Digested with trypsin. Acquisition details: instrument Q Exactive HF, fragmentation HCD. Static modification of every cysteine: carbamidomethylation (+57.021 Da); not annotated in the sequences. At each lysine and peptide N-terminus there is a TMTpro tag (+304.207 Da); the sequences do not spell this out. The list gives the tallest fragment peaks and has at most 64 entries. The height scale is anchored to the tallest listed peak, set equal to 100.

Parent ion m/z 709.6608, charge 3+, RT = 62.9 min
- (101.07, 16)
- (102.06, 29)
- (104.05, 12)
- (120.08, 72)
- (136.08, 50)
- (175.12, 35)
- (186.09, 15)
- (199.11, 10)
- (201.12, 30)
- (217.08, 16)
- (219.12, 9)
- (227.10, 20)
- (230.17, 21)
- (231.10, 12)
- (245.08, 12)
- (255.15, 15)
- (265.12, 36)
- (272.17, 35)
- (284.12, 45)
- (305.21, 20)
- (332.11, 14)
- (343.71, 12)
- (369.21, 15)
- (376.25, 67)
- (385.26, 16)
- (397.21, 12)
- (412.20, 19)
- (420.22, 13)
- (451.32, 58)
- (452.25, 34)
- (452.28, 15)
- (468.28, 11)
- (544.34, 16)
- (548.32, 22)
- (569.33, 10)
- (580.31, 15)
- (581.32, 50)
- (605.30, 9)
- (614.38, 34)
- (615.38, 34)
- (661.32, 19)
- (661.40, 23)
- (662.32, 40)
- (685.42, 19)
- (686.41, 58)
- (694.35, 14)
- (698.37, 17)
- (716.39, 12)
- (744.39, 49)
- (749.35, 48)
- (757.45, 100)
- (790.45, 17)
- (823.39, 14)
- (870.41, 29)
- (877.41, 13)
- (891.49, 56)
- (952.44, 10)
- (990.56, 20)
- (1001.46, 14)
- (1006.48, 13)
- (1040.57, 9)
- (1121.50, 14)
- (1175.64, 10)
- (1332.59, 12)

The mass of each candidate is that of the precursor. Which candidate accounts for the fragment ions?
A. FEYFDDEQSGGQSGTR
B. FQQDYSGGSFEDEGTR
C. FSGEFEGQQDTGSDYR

A, that is, FEYFDDEQSGGQSGTR. The counts of b and y ions that match are 11 for A, 2 for B and 2 for C.

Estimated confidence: confident
Fragment annotation:
ion	m/z
imm(Q)	101.07
imm(E)	102.06
imm(F)	120.08
imm(Y)	136.08
y1	175.12
intact tag	305.21
y4	420.22
b1	452.28
b2	581.32
y6	605.30
y7	662.32
a3	716.39
b3	744.39
y8	749.35
y9	877.41
b5	1006.48
b6	1121.50
Likely also present: M[+15.9949]QNEEGQVTELYIPR, charge 3, m/z 709.70; its peaks: y2 272.17, y3 385.26, y4 548.32, b2 580.31, y5 661.40, b3 694.35, y6 790.45, b4 823.39, y7 891.49, b5 952.44, y8 990.56, y10 1175.64